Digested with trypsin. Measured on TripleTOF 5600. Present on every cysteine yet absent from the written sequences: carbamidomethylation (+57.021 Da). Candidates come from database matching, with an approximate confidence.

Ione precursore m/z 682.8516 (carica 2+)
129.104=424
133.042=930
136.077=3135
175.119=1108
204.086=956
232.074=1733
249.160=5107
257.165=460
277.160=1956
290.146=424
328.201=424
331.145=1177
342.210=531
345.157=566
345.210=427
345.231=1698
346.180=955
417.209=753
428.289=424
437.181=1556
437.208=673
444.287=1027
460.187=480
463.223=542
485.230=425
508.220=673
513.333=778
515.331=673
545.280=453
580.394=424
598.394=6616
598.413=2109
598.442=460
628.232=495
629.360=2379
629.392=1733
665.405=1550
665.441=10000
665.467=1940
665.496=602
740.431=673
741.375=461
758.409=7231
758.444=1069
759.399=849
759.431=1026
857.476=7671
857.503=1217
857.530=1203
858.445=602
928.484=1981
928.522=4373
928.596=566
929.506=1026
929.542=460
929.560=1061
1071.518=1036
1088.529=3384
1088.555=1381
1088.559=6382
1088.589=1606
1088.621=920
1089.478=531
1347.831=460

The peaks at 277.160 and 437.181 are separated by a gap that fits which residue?
The gap is 160.021, which matches cysteine (C) with carbamidomethylation, residue mass 160.031.

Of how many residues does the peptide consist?
It contains 12 residues.

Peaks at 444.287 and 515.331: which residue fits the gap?
It works out to 71.044, which fits alanine (A) (residue mass 71.037).

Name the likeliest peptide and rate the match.
YLCAVENAVGIR (0.99)

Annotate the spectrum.
133.042: C(cam) immonium
136.077: Y immonium
175.119: y1
249.160: a2
277.160: b2
328.201: y3-NH3
331.145: CAV internal
345.157: LCA internal
345.231: y3
437.181: b3
444.287: y4
460.187: CAVE internal
508.220: b4
515.331: y5
741.375: y7-NH3
758.409: y7
857.476: y8
928.522: y9
1071.518: y10-NH3
1088.555: y10

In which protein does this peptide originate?
Down syndrome cell adhesion molecule (C7M84_000327, A0A3R7SY89), residues 135 to 146.

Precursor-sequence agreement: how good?
Expected m/z 682.8532; deviation -2.3 ppm.

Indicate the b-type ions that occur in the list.
b2, b3 and b4.

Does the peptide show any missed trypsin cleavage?
No site was missed.